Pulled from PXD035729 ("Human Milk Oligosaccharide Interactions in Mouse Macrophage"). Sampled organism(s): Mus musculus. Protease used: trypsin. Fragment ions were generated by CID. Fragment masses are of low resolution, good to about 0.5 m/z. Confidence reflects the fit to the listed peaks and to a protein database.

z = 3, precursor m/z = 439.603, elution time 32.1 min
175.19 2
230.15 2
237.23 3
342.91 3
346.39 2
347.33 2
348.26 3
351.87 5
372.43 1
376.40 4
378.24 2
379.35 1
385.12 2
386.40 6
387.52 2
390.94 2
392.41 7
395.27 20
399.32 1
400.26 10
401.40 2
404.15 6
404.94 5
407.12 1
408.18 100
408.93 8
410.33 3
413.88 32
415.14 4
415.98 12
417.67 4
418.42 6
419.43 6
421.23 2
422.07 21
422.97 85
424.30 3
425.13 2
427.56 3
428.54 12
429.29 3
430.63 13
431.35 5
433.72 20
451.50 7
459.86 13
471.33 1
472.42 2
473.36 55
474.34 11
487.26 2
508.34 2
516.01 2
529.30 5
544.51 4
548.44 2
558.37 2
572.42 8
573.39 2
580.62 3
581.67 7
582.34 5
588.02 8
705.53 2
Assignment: AASGEAK[TMT6plex]PK[TMT6plex]
Certainty: 0.99
Calculated monoisotopic mass: 1315.7865 Da; Bond coverage: 7 of 8
Marked peaks:
175.19 2 = n/a
230.15 2 = n/a
237.23 3 = n/a
342.91 3 = n/a
346.39 2 = n/a
347.33 2 = n/a
348.26 3 = n/a
351.87 5 = n/a
372.43 1 = n/a
376.40 4 = y1
378.24 2 = n/a
379.35 1 = n/a
385.12 2 = n/a
386.40 6 = n/a
387.52 2 = n/a
390.94 2 = n/a
392.41 7 = n/a
395.27 20 = n/a
399.32 1 = n/a
400.26 10 = n/a
401.40 2 = n/a
404.15 6 = n/a
404.94 5 = n/a
407.12 1 = n/a
408.18 100 = n/a
408.93 8 = n/a
410.33 3 = n/a
413.88 32 = b7-H2O(2+)
415.14 4 = n/a
415.98 12 = n/a
417.67 4 = n/a
418.42 6 = n/a
419.43 6 = n/a
421.23 2 = n/a
422.07 21 = n/a
422.97 85 = b7(2+)
424.30 3 = n/a
425.13 2 = n/a
427.56 3 = n/a
428.54 12 = n/a
429.29 3 = n/a
430.63 13 = n/a
431.35 5 = n/a
433.72 20 = parent-H2O(3+)
451.50 7 = y4(2+)
459.86 13 = n/a
471.33 1 = n/a
472.42 2 = n/a
473.36 55 = y2
474.34 11 = y2 M+1
487.26 2 = b6
508.34 2 = n/a
516.01 2 = y5(2+)
529.30 5 = n/a
544.51 4 = y6(2+)
548.44 2 = n/a
558.37 2 = n/a
572.42 8 = n/a
573.39 2 = n/a
580.62 3 = n/a
581.67 7 = n/a
582.34 5 = n/a
588.02 8 = y7(2+)
705.53 2 = n/a